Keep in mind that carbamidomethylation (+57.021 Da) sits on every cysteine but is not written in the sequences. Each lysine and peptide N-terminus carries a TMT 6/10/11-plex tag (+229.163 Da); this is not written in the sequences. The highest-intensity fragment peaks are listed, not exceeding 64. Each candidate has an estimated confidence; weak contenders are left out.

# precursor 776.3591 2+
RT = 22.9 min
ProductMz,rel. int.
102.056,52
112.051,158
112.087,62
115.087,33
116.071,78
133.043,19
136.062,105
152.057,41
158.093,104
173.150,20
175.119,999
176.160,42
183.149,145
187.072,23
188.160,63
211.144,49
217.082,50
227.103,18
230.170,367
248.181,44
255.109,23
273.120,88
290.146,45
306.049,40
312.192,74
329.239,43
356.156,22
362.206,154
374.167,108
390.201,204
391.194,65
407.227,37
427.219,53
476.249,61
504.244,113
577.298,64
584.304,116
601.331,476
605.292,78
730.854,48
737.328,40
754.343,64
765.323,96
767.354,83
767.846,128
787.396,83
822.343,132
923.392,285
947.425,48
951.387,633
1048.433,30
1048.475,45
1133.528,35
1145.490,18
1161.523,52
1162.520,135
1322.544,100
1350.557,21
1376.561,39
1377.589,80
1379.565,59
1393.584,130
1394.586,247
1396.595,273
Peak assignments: 175.119: y1, 290.146: y2, 391.194: y3, 601.331: y5, 787.396: y7, 947.425: y8, 1048.475: y9, 1162.520: y10, 390.201: b1, 504.244: b2, 605.292: b3, 765.323: b4, 822.343: b5, 951.387: b6, 1048.433: b7, 1161.523: b8, 1377.589: b10, 158.093: y1-NH3, 273.120: y2-NH3, 374.167: y3-NH3, 584.304: y5-NH3, 1145.490: y10-NH3, 362.206: a1, 476.249: a2, 577.298: a3, 737.328: a4, 923.392: a6, 1133.528: a8, 767.354: parent-H2O²⁺, 767.846: parent-NH3²⁺, 183.149: internal PI-CO, 187.072: internal GE, 211.144: internal PI, 217.082: internal TD, 227.103: internal EP, 312.192: internal PIT, 427.219: internal PITD, 102.056: immonium E, 112.087: immonium R-NH3, 133.043: immonium C(cam), 230.170: whole tag
ID: CNTCGEPITDR, 99%
PTMs: only the fixed ones; Molecular formula: C58[13C]4H103N18[15N]O23S2; Mass error: +1.0 ppm; Bonds covered: 10 of 10; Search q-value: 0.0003; From protein: Zyxin (ZYX, Q15942); Species: Homo sapiens; Precursor neutral mass: 1550.704 Da; Order not fixed by the main ion series: none

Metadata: Sampled organism(s): Homo sapiens. The peptides result from digestion with trypsin. Fragmentation was carried out by HCD.